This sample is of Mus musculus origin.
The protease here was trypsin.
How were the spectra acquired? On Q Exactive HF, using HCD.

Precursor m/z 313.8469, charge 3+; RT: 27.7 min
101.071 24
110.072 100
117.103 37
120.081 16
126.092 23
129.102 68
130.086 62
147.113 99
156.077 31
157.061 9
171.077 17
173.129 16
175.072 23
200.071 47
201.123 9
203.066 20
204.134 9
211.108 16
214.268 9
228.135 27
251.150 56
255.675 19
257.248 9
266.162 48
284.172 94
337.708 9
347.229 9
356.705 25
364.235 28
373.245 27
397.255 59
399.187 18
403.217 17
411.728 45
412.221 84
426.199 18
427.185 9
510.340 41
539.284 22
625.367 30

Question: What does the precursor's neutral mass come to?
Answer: (m/z − 1.00728) × 3 = 938.519 Da.

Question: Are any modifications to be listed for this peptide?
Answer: None to report.

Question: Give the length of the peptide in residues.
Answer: Residue count: 8.

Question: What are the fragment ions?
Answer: y1 = 147.113, y2 = 284.172, y3 = 397.255, y4 = 510.340, y4++ = 255.675, y5 = 625.367, y6++ = 356.705, b2 = 228.135, y1-H2O = 129.102, y1-NH3 = 130.086, y2-H2O = 266.162, y7-H2O++ = 411.728, y7-NH3++ = 412.221, b2-NH3 = 211.108, internal SD-CO = 175.072, internal SD = 203.066, internal LH = 251.150, internal LLH = 364.235, Q immonium = 101.071, H immonium = 110.072

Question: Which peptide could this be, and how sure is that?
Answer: VQSDLLHK
Reliability: 0.99
Close rivals: none in contention

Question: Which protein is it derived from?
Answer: Sodium-coupled neutral amino acid symporter 1 (Slc38a1, Q8K2P7), residues 335 to 342.

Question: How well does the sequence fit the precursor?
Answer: Theoretical m/z = 313.8468, thus error = +0.4 ppm.

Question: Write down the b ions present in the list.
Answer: b2.